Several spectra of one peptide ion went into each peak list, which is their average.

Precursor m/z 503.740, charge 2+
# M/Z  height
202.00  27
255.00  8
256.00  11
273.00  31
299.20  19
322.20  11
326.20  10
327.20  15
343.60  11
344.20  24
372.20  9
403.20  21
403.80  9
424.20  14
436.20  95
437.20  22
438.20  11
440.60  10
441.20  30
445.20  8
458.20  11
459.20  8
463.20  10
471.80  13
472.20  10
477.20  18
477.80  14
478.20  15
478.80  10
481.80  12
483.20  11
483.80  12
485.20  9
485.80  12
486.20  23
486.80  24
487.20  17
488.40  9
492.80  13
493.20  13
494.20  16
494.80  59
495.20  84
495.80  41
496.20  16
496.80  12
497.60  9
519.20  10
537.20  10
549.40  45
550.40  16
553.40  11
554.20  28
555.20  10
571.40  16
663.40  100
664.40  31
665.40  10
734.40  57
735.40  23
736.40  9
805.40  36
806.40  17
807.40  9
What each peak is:
322.20,y2
436.20,y3
549.40,y4
663.40,y5
734.40,y6
805.40,y7
344.20,b4
458.20,b5
571.40,b6
326.20,b4-18
327.20,b4-17
441.20,b5-17
495.20,precursor-18^2
437.20,y3 isotope
550.40,y4 isotope
664.40,y5 isotope
735.40,y6 isotope
806.40,y7 isotope
Peptide: SNAANLNM[Oxidation]R, near certain
Modifications: oxidation on M8; Explained intensity: 48%; Cleavages seen: 6 of 8; Residues whose order the peaks leave open: S1-N2, M8-R9

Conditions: Sampled organism(s): Danio rerio. The data were collected using CID fragmentation. Fragment m/z values are accurate only to about 0.5.